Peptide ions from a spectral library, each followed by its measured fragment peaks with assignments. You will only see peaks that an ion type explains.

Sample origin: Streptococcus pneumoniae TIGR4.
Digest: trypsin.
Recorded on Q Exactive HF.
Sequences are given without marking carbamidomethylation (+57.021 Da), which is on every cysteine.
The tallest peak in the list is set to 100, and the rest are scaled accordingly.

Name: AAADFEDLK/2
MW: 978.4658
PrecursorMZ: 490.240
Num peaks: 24
84.081 11 imm. K-NH3
86.097 28 imm. L/I
115.087 100 a2
120.081 23 imm. F
129.102 25 y1-H2O
130.086 7 y1-NH3
143.081 86 b2
147.114 20 y1
159.075 5 internal-AD-CO
187.072 6 internal-AD
214.120 5 b3
235.108 10 internal-DF-CO
260.196 37 y2
263.103 8 internal-DF
277.118 6 internal-FE
334.141 4 internal-ADF
375.221 11 y3
392.144 22 internal-DFE
486.251 5 y4-H2O
504.261 7 y4
507.173 6 internal-DFED
651.335 18 y5
766.369 9 y6
837.395 9 y7
Est. probability: 99%

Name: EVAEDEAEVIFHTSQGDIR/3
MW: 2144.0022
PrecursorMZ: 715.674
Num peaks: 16
175.120 12 y1
211.109 10 b2-H2O
229.118 18 b2
245.078 18 internal-ED
282.143 8 b3-H2O
285.133 7 internal-FH
288.203 100 y2
316.114 24 internal-AED
429.200 7 b4
445.156 17 internal-AEDE
675.337 16 y6
776.396 32 y7
913.453 34 y8
1060.513 44 y9
1173.624 34 y10
1272.667 12 y11
Est. probability: 99%